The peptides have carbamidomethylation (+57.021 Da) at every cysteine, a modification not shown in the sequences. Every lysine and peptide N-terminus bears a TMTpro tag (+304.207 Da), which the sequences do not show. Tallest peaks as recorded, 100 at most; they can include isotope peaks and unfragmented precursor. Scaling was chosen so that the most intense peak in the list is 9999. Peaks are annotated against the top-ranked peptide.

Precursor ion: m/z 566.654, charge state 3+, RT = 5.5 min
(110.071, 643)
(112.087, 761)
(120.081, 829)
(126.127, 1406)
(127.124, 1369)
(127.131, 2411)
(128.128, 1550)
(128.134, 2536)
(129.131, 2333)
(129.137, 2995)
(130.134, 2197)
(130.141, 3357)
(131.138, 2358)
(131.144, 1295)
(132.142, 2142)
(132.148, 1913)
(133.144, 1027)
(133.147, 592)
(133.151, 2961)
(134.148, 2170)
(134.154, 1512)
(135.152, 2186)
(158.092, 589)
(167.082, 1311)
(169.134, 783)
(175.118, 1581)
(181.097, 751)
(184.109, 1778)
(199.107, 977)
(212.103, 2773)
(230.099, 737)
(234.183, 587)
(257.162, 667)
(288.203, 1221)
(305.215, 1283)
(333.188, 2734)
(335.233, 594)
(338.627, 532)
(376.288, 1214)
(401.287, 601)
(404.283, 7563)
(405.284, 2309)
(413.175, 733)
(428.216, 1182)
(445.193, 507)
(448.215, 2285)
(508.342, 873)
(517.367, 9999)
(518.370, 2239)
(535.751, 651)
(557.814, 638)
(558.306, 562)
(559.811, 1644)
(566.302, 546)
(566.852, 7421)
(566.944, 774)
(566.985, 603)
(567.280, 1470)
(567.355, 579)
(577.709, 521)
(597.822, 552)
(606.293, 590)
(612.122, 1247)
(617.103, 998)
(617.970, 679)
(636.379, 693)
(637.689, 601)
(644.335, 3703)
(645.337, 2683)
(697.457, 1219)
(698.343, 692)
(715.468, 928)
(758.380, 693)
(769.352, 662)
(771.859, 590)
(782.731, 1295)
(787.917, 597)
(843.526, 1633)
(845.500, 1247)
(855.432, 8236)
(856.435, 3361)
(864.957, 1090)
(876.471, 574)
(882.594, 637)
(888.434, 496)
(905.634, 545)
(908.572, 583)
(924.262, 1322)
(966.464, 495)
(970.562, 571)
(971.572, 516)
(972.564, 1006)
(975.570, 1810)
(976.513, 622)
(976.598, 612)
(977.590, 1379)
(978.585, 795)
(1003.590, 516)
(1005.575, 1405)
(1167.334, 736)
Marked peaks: 517.37 is b2 | 855.43 is y8 | 404.28 is b1 | 644.34 is y6 | 856.44 is y8 isotope | 130.14 is reporter ion | 129.14 is reporter ion | 133.15 is reporter ion | 212.10 is int PN | 333.19 is y3 | 645.34 is y6 isotope | 128.13 is reporter ion | 127.13 is reporter ion | 131.14 is reporter ion | 129.13 is reporter ion | 405.28 is b1 isotope | 448.22 is y4 | 518.37 is b2 isotope | 130.13 is reporter ion | 135.15 is reporter ion | 134.15 is reporter ion | 132.14 is reporter ion | 132.15 is reporter ion | 184.11 is int PN-CO | 843.53 is b5 | 175.12 is y1 | 128.13 is reporter ion | 134.15 is reporter ion | 126.13 is reporter ion | 127.12 is reporter ion | 131.14 is reporter ion | 305.22 is whole tag | 697.46 is b4-H2O | 376.29 is a1 | 428.22 is y8²⁺ | 133.14 is reporter ion | 199.11 is int PT | 715.47 is b4 | 112.09 is imm(R-NH3) | 181.10 is int PT-H2O | 758.38 is y7 | 133.15 is reporter ion | 158.09 is y1-NH3 | 966.46 is y9-NH3
Candidate sequences:
1. VLPTQPNPVDASR, 99%
Mods: only the fixed ones; Formula: C68[13C]7H125N19[15N]2O23; Monoisotopic mass: 1696.9433 Da; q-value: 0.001; Source protein: ER membrane protein complex subunit 1 (EMC1, Q8N766); Residues: 276-288; Organism: Homo sapiens; Precursor neutral mass: 1696.940 Da; Residues the ladder does not order: P3-T4, P8-V9, A11-S12

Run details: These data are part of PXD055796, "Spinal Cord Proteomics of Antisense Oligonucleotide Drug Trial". The sample is from Homo sapiens. The enzyme used for digestion was trypsin. Instrument: Orbitrap Astral; fragmentation: HCD.